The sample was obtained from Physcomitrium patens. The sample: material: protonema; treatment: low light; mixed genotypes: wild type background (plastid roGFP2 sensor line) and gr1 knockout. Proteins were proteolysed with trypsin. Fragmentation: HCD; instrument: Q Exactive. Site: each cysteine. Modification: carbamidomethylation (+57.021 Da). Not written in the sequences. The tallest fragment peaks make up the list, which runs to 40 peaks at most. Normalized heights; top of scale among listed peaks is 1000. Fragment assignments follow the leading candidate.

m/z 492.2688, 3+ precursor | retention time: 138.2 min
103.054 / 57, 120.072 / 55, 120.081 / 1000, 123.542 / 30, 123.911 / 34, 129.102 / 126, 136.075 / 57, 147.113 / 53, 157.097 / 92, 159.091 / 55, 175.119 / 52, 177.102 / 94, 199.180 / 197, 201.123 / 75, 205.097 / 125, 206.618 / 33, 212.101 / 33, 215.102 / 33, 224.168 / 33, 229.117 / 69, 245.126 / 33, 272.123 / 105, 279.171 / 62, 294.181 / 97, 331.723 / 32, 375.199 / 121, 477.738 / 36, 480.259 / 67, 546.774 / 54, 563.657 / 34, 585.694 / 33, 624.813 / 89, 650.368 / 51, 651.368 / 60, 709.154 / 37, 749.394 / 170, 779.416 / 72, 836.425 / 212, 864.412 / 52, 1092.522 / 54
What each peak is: 175.119 y1 +R, 749.394 y6, 375.199 y6 2+, 864.412 y7 +D, 1092.522 y9 +DI, 546.774 y9 2+, 624.813 y11 2+ +GV, 480.259 y8-H2O 2+, 199.180 a2, 129.102 internal GV-CO, 157.097 internal GV, 201.123 internal DI-CO, 215.102 internal VD, 229.117 internal DI, 272.123 internal GVD, 120.081 immonium F
Rank 1: IIGVDIDPSKFDR - 90%
Precursor error: +1.2 ppm; Share of listed intensity explained: 62%; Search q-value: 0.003; Protein match: S-(hydroxymethyl)glutathione dehydrogenase (LOC112294548, A9SCG3); Precursor neutral mass: 1473.785 Da; Order not shown by the fragments: G3-V4, D5-I6, P8-D12